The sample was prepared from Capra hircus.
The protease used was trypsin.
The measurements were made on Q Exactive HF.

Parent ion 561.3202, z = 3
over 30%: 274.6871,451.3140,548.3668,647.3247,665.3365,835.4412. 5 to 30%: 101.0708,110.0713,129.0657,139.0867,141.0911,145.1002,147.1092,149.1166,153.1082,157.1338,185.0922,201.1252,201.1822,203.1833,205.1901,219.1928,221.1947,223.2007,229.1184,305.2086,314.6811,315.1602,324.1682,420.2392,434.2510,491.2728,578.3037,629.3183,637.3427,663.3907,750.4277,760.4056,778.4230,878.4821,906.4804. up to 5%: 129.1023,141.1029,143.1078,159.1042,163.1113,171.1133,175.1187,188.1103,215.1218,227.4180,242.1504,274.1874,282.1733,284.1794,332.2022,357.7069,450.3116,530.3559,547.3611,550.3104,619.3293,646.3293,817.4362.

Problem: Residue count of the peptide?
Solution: 11 residues in total.

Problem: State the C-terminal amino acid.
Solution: Lysine, i.e. K.

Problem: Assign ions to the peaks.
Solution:
* 451.3140 = y1 +K(+304.21)
* 548.3668 = y2 +P
* 274.6871 = y2^2+
* 663.3907 = y3 +D
* 332.2022 = y3^2+
* 434.2510 = b1 +(+304.21)-E
* 491.2728 = b2 +G
* 578.3037 = b3 +S
* 665.3365 = b4 +S
* 778.4230 = b5 +I
* 835.4412 = b6 +G
* 906.4804 = b7 +A
* 530.3559 = y2-H2O
* 647.3247 = b4-H2O
* 760.4056 = b5-H2O
* 817.4362 = b6-H2O
* 550.3104 = a3
* 637.3427 = a4
* 750.4277 = a5
* 878.4821 = a7
* 101.0708 = int(GA-CO)
* 129.0657 = int(GA)
* 171.1133 = int(IG)
* 229.1184 = int(ID)
* 242.1504 = int(IGA)
* 305.2086 = tag ion

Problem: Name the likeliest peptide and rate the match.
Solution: (+304.21)-EGSSIGAIDPK(+304.21) 0.99